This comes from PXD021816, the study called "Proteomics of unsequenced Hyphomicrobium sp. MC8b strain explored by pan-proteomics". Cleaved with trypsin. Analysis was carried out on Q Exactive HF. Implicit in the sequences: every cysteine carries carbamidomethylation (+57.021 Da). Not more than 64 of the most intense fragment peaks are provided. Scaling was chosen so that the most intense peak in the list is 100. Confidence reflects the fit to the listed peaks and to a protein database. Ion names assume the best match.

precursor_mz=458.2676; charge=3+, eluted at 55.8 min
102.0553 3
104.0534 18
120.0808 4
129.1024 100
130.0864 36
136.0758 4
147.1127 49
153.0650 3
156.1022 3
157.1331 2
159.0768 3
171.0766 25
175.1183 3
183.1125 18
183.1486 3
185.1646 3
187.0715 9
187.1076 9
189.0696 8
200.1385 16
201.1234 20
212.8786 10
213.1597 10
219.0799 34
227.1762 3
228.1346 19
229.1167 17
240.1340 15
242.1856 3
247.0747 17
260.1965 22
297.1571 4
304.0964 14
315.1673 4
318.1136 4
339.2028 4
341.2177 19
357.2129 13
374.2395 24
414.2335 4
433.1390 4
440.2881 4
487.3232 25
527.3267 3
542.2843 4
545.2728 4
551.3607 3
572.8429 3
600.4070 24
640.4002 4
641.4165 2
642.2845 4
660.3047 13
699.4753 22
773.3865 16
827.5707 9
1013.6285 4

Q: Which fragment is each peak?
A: y1 = 147.1127, y2 = 260.1965, y3 = 374.2395, y4 = 487.3232, y5 = 600.4070, y6 = 699.4753, y7 = 827.5707, y9 = 1013.6285, y10++ = 572.8429, b2 = 229.1167, b7 = 773.3865, y1-H2O = 129.1024, y1-NH3 = 130.0864, y2-H2O = 242.1856, y3-NH3 = 357.2129, a2 = 201.1234, internal-GE-CO = 159.0768, internal-VI-CO = 185.1646, internal-GE = 187.0715, internal-MG = 189.0696, internal-IN-CO = 200.1385, internal-VI = 213.1597, internal-DM-CO = 219.0799, internal-II = 227.1762, internal-IN = 228.1346, internal-DM = 247.0747, internal-GEK-H2O = 297.1571, internal-DMG = 304.0964, internal-GEK = 315.1673, internal-MGE = 318.1136, internal-IIN = 341.2177, internal-GEKV = 414.2335, internal-DMGE = 433.1390, internal-VIIN = 440.2881, E immonium = 102.0553, M immonium = 104.0534

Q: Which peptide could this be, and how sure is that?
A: IDMGEKVIINIK
Confidence in the match: 99%

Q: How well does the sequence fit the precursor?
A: The expected m/z is 458.2671, making the error +1.0 ppm.

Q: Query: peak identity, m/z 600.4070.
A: Identity of m/z 600.4070: y5 - the last 5 residues (IINIK), charge 1+.

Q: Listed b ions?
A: b2 and b7.